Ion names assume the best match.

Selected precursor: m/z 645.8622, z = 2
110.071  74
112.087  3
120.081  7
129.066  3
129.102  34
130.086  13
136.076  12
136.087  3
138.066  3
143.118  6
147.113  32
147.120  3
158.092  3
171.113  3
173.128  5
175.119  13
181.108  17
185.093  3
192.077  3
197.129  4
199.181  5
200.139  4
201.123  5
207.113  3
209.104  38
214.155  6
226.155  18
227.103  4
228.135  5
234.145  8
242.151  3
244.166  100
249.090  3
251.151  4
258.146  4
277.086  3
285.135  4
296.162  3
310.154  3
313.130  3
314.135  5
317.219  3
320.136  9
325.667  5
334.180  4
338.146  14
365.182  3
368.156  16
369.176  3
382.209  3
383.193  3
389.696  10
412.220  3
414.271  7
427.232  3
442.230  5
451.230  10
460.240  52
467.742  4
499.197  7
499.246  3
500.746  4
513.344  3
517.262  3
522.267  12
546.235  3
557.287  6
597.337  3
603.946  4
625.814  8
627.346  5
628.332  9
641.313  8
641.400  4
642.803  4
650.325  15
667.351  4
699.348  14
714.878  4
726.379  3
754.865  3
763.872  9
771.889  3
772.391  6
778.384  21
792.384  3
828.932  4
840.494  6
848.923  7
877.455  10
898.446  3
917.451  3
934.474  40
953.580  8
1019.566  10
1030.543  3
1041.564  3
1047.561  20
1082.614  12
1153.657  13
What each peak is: [(147.113, "y1 +K"), (244.166, "y2 +P"), (414.271, "y4 +GI"), (513.344, "y5 +V"), (641.400, "y6 +Q"), (840.494, "y8 +AQ"), (953.580, "y9 +L"), (1082.614, "y10 +E"), (1153.657, "y11 +A"), (209.104, "b2 +HA"), (338.146, "b3 +E"), (451.230, "b4 +L"), (522.267, "b5 +A"), (650.325, "b6 +Q"), (325.667, "b6^2+"), (778.384, "b7 +Q"), (389.696, "b7^2+"), (877.455, "b8 +V"), (934.474, "b9 +G"), (467.742, "b9^2+"), (1047.561, "b10 +I"), (129.102, "y1-H2O"), (130.086, "y1-NH3"), (226.155, "y2-H2O"), (320.136, "b3-H2O"), (917.451, "b9-NH3"), (181.108, "a2"), (310.154, "a3"), (1019.566, "a10"), (143.118, "int(GI-CO)"), (171.113, "int(GI)"), (200.139, "int(QV-CO)"), (228.135, "int(QV)"), (427.232, "int(AQQV)"), (442.230, "int(ELAQ)"), (110.071, "imm(H)")]
Interpretation: HAELAQQVGIPK (prob. 0.99)
Elemental formula: C57H95N17O17
Calculated mass: 1289.7092 Da
Bond coverage: 11 of 11
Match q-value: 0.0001
Protein: Ribonuclease J (rnj, A0A857DLL4)
Residues: 397-408
Organism: Dehalobacter restrictus
Observed mass: 1289.710 Da

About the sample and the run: The sample was taken from Dehalobacter restrictus. Proteins were cut into peptides with trypsin. Setup: Orbitrap Exploris 480, HCD.